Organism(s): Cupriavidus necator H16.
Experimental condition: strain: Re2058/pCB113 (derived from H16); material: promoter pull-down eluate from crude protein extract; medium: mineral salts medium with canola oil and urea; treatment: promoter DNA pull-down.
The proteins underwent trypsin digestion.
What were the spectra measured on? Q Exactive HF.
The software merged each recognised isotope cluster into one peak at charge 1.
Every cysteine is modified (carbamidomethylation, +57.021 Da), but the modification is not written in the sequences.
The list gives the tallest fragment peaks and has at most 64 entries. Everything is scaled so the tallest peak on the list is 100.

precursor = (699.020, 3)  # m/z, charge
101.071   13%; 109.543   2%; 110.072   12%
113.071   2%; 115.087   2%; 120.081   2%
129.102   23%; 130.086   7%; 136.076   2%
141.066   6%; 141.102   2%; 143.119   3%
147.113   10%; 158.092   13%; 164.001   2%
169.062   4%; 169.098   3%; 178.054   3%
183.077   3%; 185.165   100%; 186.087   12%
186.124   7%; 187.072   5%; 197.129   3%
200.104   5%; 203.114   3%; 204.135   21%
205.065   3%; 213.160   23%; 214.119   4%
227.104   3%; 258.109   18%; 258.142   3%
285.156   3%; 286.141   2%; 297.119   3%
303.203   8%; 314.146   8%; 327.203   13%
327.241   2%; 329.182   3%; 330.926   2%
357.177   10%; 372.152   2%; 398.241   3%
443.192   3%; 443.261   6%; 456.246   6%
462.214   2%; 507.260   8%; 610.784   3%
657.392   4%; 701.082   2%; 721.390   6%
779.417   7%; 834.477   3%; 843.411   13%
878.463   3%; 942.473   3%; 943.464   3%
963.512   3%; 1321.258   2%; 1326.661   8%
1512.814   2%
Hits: {"LVNAQENPEHEITIGM[Oxidation]VGK": "firm"}
Modified residues: oxidation on M16
Formula: C89H147N25O31S
Bond coverage: 11 of 18
Protein match: CTP synthase (pyrG, Q0KCE5)
Position in protein: 283-301
Measured neutral mass: 2094.038 Da
Residues whose order the peaks leave open: L1-V2, Q5-N7, P8-H10, T13-I14, G15-M16
Assignments:
101.071   13% <imm. Q>; 109.543   2% <?>; 110.072   12% <imm. H>
113.071   2% <?>; 115.087   2% <?>; 120.081   2% <?>
129.102   23% <y(1)-H2O>; 130.086   7% <y(1)-NH3>; 136.076   2% <?>
141.066   6% <?>; 141.102   2% <?>; 143.119   3% <?>
147.113   10% <y(1)>; 158.092   13% <NA-CO internal>; 164.001   2% <?>
169.062   4% <?>; 169.098   3% <?>; 178.054   3% <?>
183.077   3% <?>; 185.165   100% <a(2)>; 186.087   12% <NA internal>
186.124   7% <y(2)-H2O>; 187.072   5% <?>; 197.129   3% <?>
200.104   5% <AQ internal>; 203.114   3% <?>; 204.135   21% <y(2)>
205.065   3% <GM[Oxidation] internal>; 213.160   23% <b(2)>; 214.119   4% <VN internal>
227.104   3% <PE internal>; 258.109   18% <QE internal>; 258.142   3% <?>
285.156   3% <VNA internal>; 286.141   2% <?>; 297.119   3% <?>
303.203   8% <y(3)>; 314.146   8% <NAQ internal>; 327.203   13% <b(3)>
327.241   2% <?>; 329.182   3% <?>; 330.926   2% <?>
357.177   10% <?>; 372.152   2% <QEN internal>; 398.241   3% <b(4)>
443.192   3% <NAQE internal>; 443.261   6% <y(5)-CH4SO>; 456.246   6% <?>
462.214   2% <?>; 507.260   8% <y(5)>; 610.784   3% <?>
657.392   4% <y(7)-CH4SO>; 701.082   2% <?>; 721.390   6% <y(7)>
779.417   7% <?>; 834.477   3% <y(8)>; 843.411   13% <?>
878.463   3% <?>; 942.473   3% <?>; 943.464   3% <?>
963.512   3% <y(9)>; 1321.258   2% <?>; 1326.661   8% <y(12)>
1512.814   2% <?>